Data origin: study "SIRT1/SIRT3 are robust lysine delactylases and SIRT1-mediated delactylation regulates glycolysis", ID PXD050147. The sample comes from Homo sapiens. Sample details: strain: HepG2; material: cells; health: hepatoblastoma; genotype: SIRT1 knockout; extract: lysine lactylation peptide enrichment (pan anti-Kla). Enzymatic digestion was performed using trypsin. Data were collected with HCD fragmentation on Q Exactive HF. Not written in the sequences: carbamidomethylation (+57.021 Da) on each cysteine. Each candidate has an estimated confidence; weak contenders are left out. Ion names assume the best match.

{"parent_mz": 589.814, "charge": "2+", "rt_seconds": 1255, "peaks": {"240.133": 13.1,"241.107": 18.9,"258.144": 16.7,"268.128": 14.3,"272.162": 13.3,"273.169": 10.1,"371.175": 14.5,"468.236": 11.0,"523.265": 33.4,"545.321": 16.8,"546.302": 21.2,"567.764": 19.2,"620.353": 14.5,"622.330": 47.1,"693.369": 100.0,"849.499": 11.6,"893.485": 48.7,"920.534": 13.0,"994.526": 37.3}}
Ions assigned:
523.27,y4
622.33,y5
693.37,y6
893.49,y7
994.53,y8
546.30,y9^2
268.13,b3-H2O
258.14,a3
272.16,internal K(lac)A
Match: SPTK(lac)AVYNAR
Estimated probability: 75%